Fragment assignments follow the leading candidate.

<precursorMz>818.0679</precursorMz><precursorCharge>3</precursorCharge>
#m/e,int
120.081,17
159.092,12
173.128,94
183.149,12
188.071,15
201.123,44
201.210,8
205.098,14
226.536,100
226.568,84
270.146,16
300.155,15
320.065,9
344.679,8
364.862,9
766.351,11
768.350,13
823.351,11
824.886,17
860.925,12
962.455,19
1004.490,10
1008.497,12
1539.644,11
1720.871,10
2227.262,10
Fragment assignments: 159.092 = imm(W), 173.128 = a2, 201.123 = b2, 205.098 = y1, 270.146 = b3-H2O, 300.155 = int. DLA, 962.455 = y15^2
Putative IDs:
- SISLQPLWC(cam)ALRPHEC(cam)DLAW	tentative, 60%
- other	tentative, 40%
Precursor neutral mass: 2451.182 Da

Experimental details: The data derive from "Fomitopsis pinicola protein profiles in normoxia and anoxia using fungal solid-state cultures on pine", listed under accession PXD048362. Sample organism: Fomitopsis pinicola. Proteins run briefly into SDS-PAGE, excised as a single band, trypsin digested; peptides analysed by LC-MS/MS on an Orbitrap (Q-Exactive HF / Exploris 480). The peptides result from digestion with trypsin. Acquired on Orbitrap Exploris 480.